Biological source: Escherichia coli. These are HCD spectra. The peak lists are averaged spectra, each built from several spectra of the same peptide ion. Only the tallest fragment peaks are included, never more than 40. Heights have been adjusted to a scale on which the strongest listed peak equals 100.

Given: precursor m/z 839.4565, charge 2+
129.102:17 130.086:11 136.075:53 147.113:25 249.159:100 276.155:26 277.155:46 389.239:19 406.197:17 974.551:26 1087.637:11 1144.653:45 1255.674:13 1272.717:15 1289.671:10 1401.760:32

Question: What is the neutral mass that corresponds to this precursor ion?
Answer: Take the m/z, subtract 1.00728, multiply what remains by 2, and you get 1676.898 Da.

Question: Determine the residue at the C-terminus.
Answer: Lysine (K)

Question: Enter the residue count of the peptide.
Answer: Length: 14 residues.

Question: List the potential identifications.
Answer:
#1 YIEQGLSKEQILEK, 99%

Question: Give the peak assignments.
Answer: 147.113 [y1+], 276.155 [y2+], 389.239 [y3+], 974.551 [y8+], 1087.637 [y9+], 1144.653 [y10+], 1272.717 [y11+], 1401.760 [y12+], 277.155 [b2+], 406.197 [b3+], 1289.671 [b11+], 129.102 [y1-H2O+], 130.086 [y1-NH3+], 249.159 [a2+], 136.075 [imm(Y)]

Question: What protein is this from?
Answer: Glycine betaine/proline betaine transport system ATP-binding protein ProV (proV, P14175), residues 24 to 37.

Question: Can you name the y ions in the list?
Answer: y1, y2, y3, y8, y9, y10, y11 and y12.

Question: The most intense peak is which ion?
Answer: The peak at m/z 249.159 comes from a2+, that is, the first 2 residues (YI), charge 1+, minus CO.